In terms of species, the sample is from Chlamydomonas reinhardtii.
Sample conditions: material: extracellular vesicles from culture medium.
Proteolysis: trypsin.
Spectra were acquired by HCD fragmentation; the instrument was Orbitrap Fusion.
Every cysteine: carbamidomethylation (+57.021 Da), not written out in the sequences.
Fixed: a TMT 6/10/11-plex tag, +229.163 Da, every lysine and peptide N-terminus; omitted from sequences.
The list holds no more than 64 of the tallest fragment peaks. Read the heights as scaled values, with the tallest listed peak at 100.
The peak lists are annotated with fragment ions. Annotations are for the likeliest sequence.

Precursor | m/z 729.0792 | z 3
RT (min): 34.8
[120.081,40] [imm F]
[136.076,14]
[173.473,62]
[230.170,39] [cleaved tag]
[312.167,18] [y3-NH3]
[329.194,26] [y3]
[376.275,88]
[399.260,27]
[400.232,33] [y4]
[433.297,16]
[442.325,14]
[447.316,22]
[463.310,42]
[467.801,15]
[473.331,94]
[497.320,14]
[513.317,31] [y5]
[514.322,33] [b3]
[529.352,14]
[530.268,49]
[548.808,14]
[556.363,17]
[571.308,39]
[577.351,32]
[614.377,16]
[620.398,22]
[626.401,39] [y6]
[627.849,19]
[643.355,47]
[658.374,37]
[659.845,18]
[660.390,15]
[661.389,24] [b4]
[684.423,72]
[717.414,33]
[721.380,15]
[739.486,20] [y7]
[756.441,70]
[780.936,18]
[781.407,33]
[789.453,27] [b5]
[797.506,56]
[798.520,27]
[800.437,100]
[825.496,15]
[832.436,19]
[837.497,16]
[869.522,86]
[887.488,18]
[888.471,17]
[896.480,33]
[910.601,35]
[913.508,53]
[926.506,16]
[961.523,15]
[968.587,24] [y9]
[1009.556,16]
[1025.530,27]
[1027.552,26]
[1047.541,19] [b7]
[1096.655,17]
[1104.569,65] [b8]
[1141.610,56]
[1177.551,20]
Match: QGVFQEEGITQLLLAPGR
Match probability: 99%
Other candidates: -
PTMs: only the fixed ones | Molecular formula: C95[13C]4H162N25[15N]O29 | Calculated monoisotopic mass: 2184.2106 Da | Error: +2.4 ppm | Matched intensity: 21% | Cleavages seen: 11 of 17 | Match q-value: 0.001 | Order taken from the database: Q1-V3, T10-Q11, P16-R18